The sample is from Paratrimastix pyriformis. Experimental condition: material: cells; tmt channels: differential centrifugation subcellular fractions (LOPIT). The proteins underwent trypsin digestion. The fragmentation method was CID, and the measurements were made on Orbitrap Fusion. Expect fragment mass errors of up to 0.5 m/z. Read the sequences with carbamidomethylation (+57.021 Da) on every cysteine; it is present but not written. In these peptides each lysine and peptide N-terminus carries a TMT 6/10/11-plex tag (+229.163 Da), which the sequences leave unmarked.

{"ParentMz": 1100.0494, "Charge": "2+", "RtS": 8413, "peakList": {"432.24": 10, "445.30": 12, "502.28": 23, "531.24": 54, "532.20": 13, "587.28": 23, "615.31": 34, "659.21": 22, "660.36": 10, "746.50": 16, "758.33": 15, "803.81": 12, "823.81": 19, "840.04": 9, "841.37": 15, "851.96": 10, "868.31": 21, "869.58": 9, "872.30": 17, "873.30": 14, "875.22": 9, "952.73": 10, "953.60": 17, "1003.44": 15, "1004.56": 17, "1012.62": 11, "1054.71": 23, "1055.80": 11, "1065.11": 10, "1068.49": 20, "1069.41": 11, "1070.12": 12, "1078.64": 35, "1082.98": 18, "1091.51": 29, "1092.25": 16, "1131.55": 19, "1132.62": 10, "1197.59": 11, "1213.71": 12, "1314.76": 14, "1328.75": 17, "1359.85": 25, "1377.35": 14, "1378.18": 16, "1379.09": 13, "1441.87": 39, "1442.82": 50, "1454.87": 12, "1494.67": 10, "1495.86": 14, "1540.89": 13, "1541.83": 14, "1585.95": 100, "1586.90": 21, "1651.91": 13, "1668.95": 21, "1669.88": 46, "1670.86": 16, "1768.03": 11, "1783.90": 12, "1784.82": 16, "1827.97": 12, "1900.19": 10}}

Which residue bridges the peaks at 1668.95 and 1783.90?
The gap amounts to 114.95; the matching residue is aspartate (D) at residue mass 115.03.

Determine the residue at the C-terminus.
Residue: arginine (R).

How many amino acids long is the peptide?
Residue count: 16.

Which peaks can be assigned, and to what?
432.24	y(4)
868.31	y(7) +YCL
1068.49	y(9) +SL
1441.87	y(12) +NMQ
1540.89	y(13) +V
1668.95	y(14) +Q
1783.90	y(15) +D
531.24	b(2) +WD
659.21	b(3) +Q
758.33	b(4) +V
872.30	b(5) +N
1003.44	b(6) +M
1131.55	b(7) +Q
1494.67	b(10) +SLY
532.20	b(2)+i
660.36	b(3)+i
1069.41	y(9)+i
1132.62	b(7)+i
1541.83	y(13)+i
1784.82	y(15)+i

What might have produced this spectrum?
WDQVNMQSLYCLGISR
How sure: confident

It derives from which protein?
Scavenger mRNA decapping enzyme (PAPYR_3683, A0ABQ8UPB1), residues 198 to 213.